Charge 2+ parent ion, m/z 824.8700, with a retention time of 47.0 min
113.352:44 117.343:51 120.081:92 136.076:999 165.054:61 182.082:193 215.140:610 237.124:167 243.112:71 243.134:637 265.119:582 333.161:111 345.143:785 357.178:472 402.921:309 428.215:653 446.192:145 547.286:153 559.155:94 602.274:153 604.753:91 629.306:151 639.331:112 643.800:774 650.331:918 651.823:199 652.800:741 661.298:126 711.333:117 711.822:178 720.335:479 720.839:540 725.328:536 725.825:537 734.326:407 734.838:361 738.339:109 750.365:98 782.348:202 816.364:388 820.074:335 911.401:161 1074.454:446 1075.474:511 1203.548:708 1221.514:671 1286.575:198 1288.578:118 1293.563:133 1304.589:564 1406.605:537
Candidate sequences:
* LENAFYEHAQTYY (0.99)
Chemical formula: C77H101N17O24 | Calculated monoisotopic mass: 1647.7205 Da | Intensity explained: 75% | Protein match: Trafficking protein particle complex subunit 11 (TRAPPC11, Q7Z392) | Order taken from the database: L1-E2, H8-A9
Annotated peaks: 182.082 -> y1; 345.143 -> y2; 446.192 -> y3; 782.348 -> y6; 911.401 -> y7; 1074.454 -> y8; 1221.514 -> y9; 1406.605 -> y11; 243.134 -> b2; 357.178 -> b3; 428.215 -> b4; 738.339 -> b6; 1075.474 -> b9; 1203.548 -> b10; 602.274 -> b10++; 1304.589 -> b11; 652.800 -> b11++; 734.326 -> b12++; 720.335 -> b6-H2O; 1286.575 -> b11-H2O; 643.800 -> b11-H2O++; 725.328 -> b12-H2O++; 725.825 -> b12-NH3++; 215.140 -> a2; 816.364 -> precursor-NH3++; 237.124 -> int(TY-CO); 265.119 -> int(TY); 120.081 -> immonium F; 136.076 -> immonium Y

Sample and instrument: Sample organism: Homo sapiens. Ion dissociation was performed by HCD.